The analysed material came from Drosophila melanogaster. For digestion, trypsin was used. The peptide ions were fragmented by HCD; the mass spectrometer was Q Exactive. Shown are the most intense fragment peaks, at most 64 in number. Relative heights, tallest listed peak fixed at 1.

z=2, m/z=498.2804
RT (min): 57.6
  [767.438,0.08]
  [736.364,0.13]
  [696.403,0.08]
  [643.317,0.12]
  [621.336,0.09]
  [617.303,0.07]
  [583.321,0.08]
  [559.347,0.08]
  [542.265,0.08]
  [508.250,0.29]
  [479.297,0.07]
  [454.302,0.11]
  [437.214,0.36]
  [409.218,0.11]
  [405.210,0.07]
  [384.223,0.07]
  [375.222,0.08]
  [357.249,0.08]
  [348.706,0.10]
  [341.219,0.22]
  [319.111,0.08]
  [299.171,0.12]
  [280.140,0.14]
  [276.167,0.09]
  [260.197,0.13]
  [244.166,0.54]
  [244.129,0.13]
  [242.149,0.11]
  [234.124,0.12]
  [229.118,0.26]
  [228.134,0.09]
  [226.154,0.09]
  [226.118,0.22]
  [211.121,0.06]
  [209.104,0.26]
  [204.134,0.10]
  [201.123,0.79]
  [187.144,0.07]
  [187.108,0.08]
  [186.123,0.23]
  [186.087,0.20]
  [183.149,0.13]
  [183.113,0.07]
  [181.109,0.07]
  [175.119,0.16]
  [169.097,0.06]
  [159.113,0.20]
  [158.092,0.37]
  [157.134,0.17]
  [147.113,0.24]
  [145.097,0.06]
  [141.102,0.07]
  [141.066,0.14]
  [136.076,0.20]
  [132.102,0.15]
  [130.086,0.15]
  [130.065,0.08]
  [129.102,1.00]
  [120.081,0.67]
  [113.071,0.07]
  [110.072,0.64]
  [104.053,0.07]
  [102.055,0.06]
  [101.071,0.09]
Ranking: {"DLAHALDKL": "99%"}
Modified residues: none
Monoisotopic mass: 994.5447 Da
Precursor mass error: +1.5 ppm
Source protein: Aluminum tubes, isoform G (alt, Q960Y8)
Peptide ends: one end was not made by the enzyme
Ion assignments: 201.123 is a2, 110.072 is H immonium, 437.214 is b4, 508.250 is b5, 229.118 is b2, 132.102 is y1, 280.140 is internal-AHA, 260.197 is y2, 736.364 is b7, 409.218 is a4, 348.706 is y6++, 621.336 is b6, 696.403 is y6, 559.347 is y5, 767.438 is y7, 375.222 is y3, 384.223 is y7++